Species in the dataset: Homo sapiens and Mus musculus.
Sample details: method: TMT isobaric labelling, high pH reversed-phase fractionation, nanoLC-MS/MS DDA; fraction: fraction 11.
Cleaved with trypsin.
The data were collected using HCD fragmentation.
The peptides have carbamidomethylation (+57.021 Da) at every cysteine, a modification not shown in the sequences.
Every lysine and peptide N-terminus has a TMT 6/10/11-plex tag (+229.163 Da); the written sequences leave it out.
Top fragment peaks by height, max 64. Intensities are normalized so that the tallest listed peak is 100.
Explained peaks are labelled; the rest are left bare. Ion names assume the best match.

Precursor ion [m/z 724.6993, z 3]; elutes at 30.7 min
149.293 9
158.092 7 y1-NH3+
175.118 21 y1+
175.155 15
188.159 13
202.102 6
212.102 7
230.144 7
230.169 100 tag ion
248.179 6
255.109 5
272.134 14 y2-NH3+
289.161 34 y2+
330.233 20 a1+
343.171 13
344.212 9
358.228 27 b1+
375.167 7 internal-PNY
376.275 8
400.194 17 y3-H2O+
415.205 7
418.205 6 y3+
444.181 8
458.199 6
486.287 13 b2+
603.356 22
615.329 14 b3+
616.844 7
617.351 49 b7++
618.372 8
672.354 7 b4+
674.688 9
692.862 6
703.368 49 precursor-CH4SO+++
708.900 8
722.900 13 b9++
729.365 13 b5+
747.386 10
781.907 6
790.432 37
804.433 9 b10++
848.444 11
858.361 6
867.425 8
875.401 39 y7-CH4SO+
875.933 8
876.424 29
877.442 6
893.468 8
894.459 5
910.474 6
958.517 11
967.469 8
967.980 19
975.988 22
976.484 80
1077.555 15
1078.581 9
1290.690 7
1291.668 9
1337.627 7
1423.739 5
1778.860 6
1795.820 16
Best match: QQEGGFKPNYM[Oxidation]ENR, 0.99
PTMs: oxidation on M11; Theoretical neutral mass: 2171.0835 Da; Precursor mass error: -3.4 ppm; Cleavages seen: 11 of 13; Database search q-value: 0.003; Protein: Paraspeckle component 1 (Pspc1, Q8R326); Protein positions: 374-387; Species: Mus musculus; Residues whose order the peaks leave open: F6-K7, P8-N9